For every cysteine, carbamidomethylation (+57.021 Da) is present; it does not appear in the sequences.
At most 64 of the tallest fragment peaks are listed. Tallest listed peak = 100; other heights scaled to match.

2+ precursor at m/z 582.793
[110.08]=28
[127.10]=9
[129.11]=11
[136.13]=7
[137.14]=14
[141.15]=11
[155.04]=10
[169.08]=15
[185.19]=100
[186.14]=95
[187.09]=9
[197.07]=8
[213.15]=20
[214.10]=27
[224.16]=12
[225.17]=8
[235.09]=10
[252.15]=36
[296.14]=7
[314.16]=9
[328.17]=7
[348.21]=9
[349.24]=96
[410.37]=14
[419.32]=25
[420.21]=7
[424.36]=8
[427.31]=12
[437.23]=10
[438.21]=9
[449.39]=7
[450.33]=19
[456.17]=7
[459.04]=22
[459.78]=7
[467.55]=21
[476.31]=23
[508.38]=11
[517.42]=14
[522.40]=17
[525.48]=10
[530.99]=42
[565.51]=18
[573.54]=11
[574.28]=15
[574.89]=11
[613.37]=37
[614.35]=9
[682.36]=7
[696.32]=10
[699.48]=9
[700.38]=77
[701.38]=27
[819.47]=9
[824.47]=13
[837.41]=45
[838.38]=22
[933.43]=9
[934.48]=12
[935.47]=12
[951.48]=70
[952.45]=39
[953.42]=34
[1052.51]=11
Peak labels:
110.08	Imm-H
185.19	y1
197.07	b2-NH3
214.10	b2
296.14	y2-H2O
314.16	y2
328.17	b3
419.32	y6^2+
427.31	y3
437.23	a4
476.31	y7^2+
613.37	y4
614.35	y4 iso1
682.36	y5-H2O
700.38	y5
701.38	y5 iso1
819.47	y6-H2O
837.41	y6
838.38	y6 iso1
933.43	y7-H2O
934.48	y7-NH3
951.48	y7
952.45	y7 iso1
Leading candidate: NVNHSWIER[+10.0083]
Match confidence: confident, 99%
Modifications: a heavy SILAC label on R9 | Molecular formula: C44[13C]6H75N13[15N]4O15 | Monoisotopic mass: 1163.5711 Da | Bonds covered: 7 of 8 | Protein: La-related protein 7 (LARP7, Q4G0J3) | Observed mass: 1163.571 Da | Residues the ladder does not order: N1-V2

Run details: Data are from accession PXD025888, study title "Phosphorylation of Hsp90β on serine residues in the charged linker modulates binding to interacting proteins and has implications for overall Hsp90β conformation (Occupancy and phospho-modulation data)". The biological material was derived from Homo sapiens. Acquired on Orbitrap Fusion. Low-resolution MS/MS; allow 0.5 m/z on fragment masses.